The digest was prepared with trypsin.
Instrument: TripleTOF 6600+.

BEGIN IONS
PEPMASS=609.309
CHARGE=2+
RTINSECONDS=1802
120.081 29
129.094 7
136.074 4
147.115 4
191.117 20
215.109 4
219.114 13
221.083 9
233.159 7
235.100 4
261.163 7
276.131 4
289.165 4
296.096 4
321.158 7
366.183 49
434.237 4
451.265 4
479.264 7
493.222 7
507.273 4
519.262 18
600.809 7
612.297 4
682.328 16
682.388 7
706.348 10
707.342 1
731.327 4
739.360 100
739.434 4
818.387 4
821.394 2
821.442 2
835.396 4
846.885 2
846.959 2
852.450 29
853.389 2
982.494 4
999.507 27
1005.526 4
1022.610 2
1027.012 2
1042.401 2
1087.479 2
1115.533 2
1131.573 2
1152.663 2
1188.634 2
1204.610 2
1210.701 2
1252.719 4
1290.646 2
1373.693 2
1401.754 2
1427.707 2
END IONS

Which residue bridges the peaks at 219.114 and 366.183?
They sit 147.069 apart, and that matches phenylalanine (F) (residue mass 147.068).

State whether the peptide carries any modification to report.
None to report.

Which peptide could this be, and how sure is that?
#1 AFFLGYMVNR (secure, 99%)

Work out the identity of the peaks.
| m/z | ion |
|---|---|
| 120.081 | imm(F) |
| 136.074 | imm(Y) |
| 191.117 | a2 |
| 219.114 | b2 |
| 261.163 | int FL |
| 289.165 | y2 |
| 366.183 | b3 |
| 479.264 | b4 |
| 519.262 | y4 |
| 600.809 | precursor-NH3 2+ |
| 682.328 | y5 |
| 739.360 | y6 |
| 852.450 | y7 |
| 982.494 | y8-NH3 |
| 999.507 | y8 |

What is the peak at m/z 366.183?
m/z 366.183: b3, the first 3 residues (AFF), charge 1+.

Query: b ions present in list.
b2, b3 and b4.

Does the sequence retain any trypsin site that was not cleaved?
It has none.